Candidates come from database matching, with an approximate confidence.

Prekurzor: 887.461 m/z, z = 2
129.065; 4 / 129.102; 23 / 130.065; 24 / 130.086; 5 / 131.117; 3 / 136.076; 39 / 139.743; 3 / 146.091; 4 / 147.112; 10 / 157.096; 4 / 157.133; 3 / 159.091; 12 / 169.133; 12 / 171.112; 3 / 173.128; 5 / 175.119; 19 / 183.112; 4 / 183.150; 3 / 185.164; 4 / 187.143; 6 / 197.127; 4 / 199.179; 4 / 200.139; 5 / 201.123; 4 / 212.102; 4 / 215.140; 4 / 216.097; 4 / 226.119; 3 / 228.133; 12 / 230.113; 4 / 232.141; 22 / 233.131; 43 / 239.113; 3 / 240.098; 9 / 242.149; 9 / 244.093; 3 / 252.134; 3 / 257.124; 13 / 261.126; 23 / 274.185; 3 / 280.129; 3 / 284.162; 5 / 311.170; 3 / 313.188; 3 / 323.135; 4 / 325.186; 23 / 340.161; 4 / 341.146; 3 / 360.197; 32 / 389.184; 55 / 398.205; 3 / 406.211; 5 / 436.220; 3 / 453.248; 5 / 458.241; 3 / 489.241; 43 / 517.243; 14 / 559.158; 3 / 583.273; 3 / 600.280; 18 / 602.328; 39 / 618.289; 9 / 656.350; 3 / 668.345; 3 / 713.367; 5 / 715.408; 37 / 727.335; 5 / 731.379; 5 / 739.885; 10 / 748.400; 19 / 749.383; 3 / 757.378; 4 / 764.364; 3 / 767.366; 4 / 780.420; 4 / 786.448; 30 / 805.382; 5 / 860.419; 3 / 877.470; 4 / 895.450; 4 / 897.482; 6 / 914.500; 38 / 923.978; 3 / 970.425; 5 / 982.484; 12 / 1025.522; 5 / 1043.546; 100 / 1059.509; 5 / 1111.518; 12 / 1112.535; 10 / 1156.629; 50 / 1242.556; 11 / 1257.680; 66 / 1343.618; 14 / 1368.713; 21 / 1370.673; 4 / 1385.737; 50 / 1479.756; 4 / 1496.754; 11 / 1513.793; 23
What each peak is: no ion series assigned
Peptide: none found

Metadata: The protease used was trypsin. Fragmentation by HCD.